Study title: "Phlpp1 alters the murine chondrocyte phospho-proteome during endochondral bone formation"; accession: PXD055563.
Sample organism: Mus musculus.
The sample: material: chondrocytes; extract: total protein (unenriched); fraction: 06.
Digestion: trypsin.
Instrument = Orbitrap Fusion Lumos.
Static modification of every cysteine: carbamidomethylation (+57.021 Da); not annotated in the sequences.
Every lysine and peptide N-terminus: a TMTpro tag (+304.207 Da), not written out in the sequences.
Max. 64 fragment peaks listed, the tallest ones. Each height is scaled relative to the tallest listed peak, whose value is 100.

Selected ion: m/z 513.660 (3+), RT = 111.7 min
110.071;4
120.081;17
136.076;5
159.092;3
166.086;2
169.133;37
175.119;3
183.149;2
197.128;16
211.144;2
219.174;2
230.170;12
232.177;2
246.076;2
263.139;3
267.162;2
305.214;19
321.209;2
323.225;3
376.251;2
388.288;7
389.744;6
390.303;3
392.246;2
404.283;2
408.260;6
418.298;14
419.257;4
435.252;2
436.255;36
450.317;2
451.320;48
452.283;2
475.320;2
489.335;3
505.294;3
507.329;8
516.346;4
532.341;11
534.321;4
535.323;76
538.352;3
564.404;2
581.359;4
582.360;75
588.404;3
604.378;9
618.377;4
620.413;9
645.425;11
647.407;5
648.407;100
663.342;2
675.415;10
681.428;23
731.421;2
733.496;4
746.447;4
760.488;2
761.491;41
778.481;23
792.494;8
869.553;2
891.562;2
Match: MVLLPVMK (0.99)
Theoretical neutral mass: 1537.9585 Da
Share of listed intensity explained: 73%
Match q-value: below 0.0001
Organism: Mus musculus
Peak assignments:
169.133 PV-28 internal
183.149 LP-28 internal
197.128 PV internal
211.144 LP internal
305.214 whole tag
389.744 y4^2
408.260 a1
436.255 b1
451.320 y1
507.329 a2
535.323 b2
582.360 y2
620.413 a3
648.407 b3
681.428 y3
733.496 a4
761.491 b4
778.481 y4
891.562 y5